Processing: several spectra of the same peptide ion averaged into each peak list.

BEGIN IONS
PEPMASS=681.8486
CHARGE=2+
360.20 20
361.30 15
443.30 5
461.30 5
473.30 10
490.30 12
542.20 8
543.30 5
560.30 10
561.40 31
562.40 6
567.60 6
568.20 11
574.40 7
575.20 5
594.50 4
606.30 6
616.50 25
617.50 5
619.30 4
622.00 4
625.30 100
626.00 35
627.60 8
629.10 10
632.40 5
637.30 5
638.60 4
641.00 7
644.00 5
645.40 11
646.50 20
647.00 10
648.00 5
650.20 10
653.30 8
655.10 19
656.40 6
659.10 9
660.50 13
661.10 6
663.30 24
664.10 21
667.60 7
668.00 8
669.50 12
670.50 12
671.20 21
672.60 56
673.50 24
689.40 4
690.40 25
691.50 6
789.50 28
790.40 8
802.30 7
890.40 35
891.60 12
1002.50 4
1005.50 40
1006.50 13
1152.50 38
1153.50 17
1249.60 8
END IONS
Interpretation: IPFDTVEAESVR
Assignment confidence: almost certain, 99%
Formula: C60H95N15O21; Backbone bonds with an ion: 9 of 11; From protein: Alpha-1,3/1,6-mannosyltransferase alg2 (alg2, Q96WW6); Residues: 156-167; Protein's organism: Schizosaccharomyces pombe; Order taken from the database: S10-R12
Peak identities:
361.30,y3
490.30,y4
561.40,y5
690.40,y6
789.50,y7
890.40,y8
1005.50,y9
1152.50,y10
1249.60,y11
625.30,y11 2+
473.30,b4
574.40,b5
1002.50,b9
616.50,y11-H2O 2+
656.40,b6-NH3
645.40,a6
672.60,p-H2O 2+
562.40,y5 iso1
691.50,y6 iso1
790.40,y7 iso1
891.60,y8 iso1
1006.50,y9 iso1
1153.50,y10 iso1

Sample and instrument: This sample is of Schizosaccharomyces pombe origin. Fragmentation = CID. Fragments were measured at unit resolution, so match them within 0.5 m/z.